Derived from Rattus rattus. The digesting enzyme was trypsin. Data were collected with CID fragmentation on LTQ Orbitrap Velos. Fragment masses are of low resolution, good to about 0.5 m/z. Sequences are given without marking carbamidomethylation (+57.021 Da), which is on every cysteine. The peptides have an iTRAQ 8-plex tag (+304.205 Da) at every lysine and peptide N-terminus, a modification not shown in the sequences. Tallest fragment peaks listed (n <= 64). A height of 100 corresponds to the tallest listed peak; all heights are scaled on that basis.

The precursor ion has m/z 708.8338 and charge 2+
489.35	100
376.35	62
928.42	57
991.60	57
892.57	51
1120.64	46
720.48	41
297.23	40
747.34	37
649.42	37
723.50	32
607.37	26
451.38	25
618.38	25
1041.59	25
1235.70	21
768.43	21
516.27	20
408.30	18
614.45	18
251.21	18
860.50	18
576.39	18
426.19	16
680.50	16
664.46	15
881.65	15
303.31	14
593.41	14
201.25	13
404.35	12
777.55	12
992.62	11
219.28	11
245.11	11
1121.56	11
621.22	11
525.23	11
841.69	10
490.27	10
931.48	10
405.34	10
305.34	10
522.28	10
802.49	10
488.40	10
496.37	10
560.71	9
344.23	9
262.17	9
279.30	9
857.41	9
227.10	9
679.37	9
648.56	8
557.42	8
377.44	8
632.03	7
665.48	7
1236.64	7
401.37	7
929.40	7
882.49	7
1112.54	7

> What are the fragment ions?
y2+ +DY 297.23, y3+ +E 426.19, y4+ +V 525.23, y7+ +AGD 768.43, y8+ +C 928.42, y9+ +I 1041.59, b1+ +A 376.35, b2+ +I 489.35, b3+ +C 649.42, b4+ +A 720.48, b5+ +G 777.55, b6+ +D 892.57, b7+ +V 991.60, b8+ +E 1120.64, b9+ +D 1235.70, y3-H2O+ 408.30, y6-H2O+ 679.37, b1+ 13C 377.44, b2+ 13C 490.27, y8+ 13C 929.40, b7+ 13C 992.62, b8+ 13C 1121.56, b9+ 13C 1236.64

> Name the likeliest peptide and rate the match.
1. AICAGDVEDY - confident, 99%

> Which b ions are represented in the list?
b1, b2, b3, b4, b5, b6, b7, b8 and b9.